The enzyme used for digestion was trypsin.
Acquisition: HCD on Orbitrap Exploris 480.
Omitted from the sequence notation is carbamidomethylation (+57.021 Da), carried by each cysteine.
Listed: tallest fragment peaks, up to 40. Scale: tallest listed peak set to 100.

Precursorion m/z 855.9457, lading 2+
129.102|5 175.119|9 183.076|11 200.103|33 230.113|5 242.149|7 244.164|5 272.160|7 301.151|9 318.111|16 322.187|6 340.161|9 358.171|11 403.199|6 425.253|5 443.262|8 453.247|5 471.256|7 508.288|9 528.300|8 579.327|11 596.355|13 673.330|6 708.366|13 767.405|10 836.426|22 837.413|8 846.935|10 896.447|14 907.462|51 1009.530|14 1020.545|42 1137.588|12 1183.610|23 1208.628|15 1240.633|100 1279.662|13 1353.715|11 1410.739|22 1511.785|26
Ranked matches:
1. AQTGIGYLAQEASVFR 99%
Mods: none
Share of listed intensity explained: 75%
Bond coverage: 13 of 15
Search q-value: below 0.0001
Precursor neutral mass: 1709.877 Da
Peaks accounted for: y1 (175.119), b2-NH3 (183.076), b2 (200.103), QT internal (230.113), TGI internal (272.160), b3 (301.151), y2 (322.187), b4-H2O (340.161), b4 (358.171), a5 (443.262), b5-H2O (453.247), b5 (471.256), y4 (508.288), y5 (579.327), b7-H2O (673.330), y6 (708.366), y7 (836.426), p-H2O++ (846.935), y8 (907.462), y9 (1020.545), y10 (1183.610), y11 (1240.633), y12 (1353.715), y13 (1410.739), y14 (1511.785)